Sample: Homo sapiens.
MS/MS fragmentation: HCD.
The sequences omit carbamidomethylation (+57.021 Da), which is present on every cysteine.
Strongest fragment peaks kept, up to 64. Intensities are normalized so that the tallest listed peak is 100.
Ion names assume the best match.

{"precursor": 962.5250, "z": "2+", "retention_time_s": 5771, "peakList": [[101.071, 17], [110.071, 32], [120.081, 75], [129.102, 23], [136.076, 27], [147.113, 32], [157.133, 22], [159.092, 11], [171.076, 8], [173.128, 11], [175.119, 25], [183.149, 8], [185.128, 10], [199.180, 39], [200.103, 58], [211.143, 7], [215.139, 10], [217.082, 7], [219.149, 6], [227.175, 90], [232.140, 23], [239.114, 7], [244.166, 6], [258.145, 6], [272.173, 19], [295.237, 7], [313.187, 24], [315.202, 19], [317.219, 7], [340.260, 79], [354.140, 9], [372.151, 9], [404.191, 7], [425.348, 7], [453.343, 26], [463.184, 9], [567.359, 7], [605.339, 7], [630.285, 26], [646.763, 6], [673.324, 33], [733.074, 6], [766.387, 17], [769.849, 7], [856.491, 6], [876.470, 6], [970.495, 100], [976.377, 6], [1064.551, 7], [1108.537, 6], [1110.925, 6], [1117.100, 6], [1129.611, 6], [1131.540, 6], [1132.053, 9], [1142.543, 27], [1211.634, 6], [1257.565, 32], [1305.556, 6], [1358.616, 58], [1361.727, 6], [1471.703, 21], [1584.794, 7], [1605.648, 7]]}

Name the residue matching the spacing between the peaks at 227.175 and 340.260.
Taking the difference yields 113.085, in agreement with leucine or isoleucine (L/I), residue mass 113.084.

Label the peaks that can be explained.
175.119 y1, 272.173 y2, 673.324 y6, 970.495 y9, 1142.543 y11, 1257.565 y12, 1358.616 y13, 1471.703 y14, 1584.794 y15, 227.175 b2, 340.260 b3, 453.343 b4, 199.180 a2, 425.348 a4, 215.139 int LT, 217.082 int TD, 258.145 int TVG

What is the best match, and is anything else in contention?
{"LIILLTDGDPTVGETNPR": "99%"}

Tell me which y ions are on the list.
y1, y2, y6, y9, y11, y12, y13, y14 and y15.

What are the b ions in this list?
b2, b3 and b4.